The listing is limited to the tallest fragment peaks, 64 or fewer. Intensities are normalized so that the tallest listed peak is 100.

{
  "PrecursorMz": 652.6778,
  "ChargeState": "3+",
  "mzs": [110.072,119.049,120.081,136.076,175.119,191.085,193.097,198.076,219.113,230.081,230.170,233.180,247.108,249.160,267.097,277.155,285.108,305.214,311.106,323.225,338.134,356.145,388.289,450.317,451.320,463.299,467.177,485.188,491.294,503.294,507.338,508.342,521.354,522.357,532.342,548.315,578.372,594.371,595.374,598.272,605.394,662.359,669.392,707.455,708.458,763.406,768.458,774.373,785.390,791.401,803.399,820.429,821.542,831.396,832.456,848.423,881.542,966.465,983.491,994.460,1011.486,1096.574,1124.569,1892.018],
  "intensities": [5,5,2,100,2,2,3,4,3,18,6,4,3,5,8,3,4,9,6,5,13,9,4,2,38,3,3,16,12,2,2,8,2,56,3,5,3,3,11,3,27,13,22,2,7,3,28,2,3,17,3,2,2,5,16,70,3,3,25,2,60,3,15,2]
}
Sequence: [TMTpro]-WGNEGYIYM[Oxidation]AK[TMTpro], probability 99%
Calculated mass: 1955.0108 Da
Precursor mass error: +0.4 ppm
Matched intensity: 75%
Bond coverage: 10 of 10
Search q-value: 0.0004
Source protein: Cathepsin L1 isoform X1 (CTSL, A0A9F5J596)
Residues: 317-327
Observed mass: 1955.012 Da
Residues the ladder does not order: none
Assignments: [(451.32, "y1"), (522.36, "y2"), (669.39, "y3"), (832.46, "y4"), (491.29, "b1"), (548.32, "b2"), (662.36, "b3"), (791.40, "b4"), (848.42, "b5"), (1011.49, "b6"), (1124.57, "b7"), (605.39, "y3-CH4SO"), (768.46, "y4-CH4SO"), (881.54, "y5-CH4SO"), (774.37, "b4-NH3"), (831.40, "b5-NH3"), (994.46, "b6-NH3"), (463.30, "a1"), (763.41, "a4"), (820.43, "a5"), (983.49, "a6"), (1096.57, "a7"), (249.16, "YI-CO internal"), (277.16, "YI internal"), (311.11, "YM[Oxidation] internal"), (136.08, "Imm-Y"), (305.21, "intact tag")]

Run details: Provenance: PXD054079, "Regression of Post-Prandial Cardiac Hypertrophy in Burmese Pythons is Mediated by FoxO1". Organism(s): Python bivittatus. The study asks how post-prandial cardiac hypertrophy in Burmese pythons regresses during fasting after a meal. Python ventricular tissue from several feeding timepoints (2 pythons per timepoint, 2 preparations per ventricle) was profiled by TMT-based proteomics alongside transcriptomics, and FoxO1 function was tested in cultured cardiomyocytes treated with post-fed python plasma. Sample details: material: heart ventricle tissue; mixed: pooled feeding timepoints (TMT multiplex). Digestion of the proteins employed trypsin. These spectra were measured on Q Exactive HF-X. Fragment peaks have been charge-reduced to 1+ wherever their charge could be determined.